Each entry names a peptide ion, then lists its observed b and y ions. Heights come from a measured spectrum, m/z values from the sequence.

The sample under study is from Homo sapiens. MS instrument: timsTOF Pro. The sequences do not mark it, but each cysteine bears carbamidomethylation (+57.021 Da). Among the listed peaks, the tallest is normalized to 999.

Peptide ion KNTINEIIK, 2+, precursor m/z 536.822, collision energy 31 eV
260.197 369 y2
457.277 374 b4
502.324 364 y4
571.320 443 b5
616.366 369 y5
700.362 999 b6
729.451 580 y6
813.446 458 b7
830.498 236 y7
926.531 290 b8
944.541 620 y8

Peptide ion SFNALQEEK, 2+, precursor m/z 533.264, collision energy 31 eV
235.108 624 b2
349.151 793 b3
405.198 800 y3
533.257 911 y4
533.272 999 b5
646.341 367 y5
717.378 661 y6
831.421 948 y7
978.489 264 y8

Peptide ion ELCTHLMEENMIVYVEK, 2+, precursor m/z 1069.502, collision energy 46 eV
538.287 661 y4
637.356 999 y5
754.355 558 b6
885.396 838 b7
1143.481 602 b9
1384.649 691 y11

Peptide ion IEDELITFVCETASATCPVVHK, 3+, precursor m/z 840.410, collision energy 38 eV
243.134 446 b2
284.172 497 y2
358.161 269 b3
383.240 806 y3
482.309 431 y4
487.203 999 b4
579.361 847 y5
585.800 487 y11 2+
600.288 380 b5
650.322 335 y12 2+
713.372 314 b6
730.337 497 y13 2+
739.392 634 y6
779.871 745 y14 2+
814.419 233 b7
840.440 781 y7
853.405 325 y15 2+
903.929 725 y16 2+
911.477 304 y8
960.471 786 y17 2+
961.488 959 b8
998.509 542 y9
1017.013 517 y18 2+
1060.556 279 b9
1069.546 416 y10
1081.535 299 y19 2+
1139.048 162 y20 2+
1170.594 497 y11
1203.569 451 y21 2+
1299.636 152 y12
1459.667 284 y13
1558.735 203 y14

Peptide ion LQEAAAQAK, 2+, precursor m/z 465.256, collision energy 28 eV
417.246 442 y4
488.283 365 y5
559.320 999 y6
688.362 225 y7
783.400 195 b8
816.421 387 y8